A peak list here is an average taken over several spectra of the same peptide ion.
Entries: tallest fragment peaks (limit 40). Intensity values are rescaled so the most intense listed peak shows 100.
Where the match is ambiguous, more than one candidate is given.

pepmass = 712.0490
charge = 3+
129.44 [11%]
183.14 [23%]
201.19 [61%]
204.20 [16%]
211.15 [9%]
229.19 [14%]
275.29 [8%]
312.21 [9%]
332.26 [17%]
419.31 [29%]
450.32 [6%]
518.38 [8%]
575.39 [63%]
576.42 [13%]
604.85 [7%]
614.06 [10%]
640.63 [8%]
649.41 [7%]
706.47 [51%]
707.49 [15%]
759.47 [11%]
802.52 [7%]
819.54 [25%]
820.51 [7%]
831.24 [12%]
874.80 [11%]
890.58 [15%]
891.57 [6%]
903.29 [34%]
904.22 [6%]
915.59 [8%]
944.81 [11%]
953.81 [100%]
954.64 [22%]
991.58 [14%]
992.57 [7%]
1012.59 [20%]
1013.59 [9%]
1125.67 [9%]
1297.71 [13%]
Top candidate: EVTGSFRPGVLTALMGVSGAGK
Probability: 99%
Also possible: none
Explained intensity: 86%; Order taken from the database: E1-V2, F6-L11, G21-K22
Peak identities: {"y20++": 953.81, "y7": 575.39, "a2": 201.19, "y8": 706.47, "y19++": 903.29, "y5": 419.31, "y9": 819.54, "b10-H2O": 1012.59, "y4": 332.26, "y2": 204.20, "y8 M+1": 707.49, "y10": 890.58, "b2": 229.19, "y11": 991.58, "y7 M+1": 576.42, "b13-H2O": 1297.71, "y17++": 831.24, "b7-H2O": 759.47, "y18++": 874.80, "y20-H2O++": 944.81, "b12-H2O++": 614.06, "b11-H2O": 1125.67, "b3-H2O": 312.21, "b2-H2O": 211.15, "y6": 518.38, "y3": 275.29, "y9-NH3": 802.52, "y11 M+1": 992.57, "y9 M+1": 820.51, "b13-H2O++": 649.41, "y10 M+1": 891.57}

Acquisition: Taxon: Zea mays. Fragmentation was done with HCD. The fragment scans are low resolution (about ±0.5 m/z).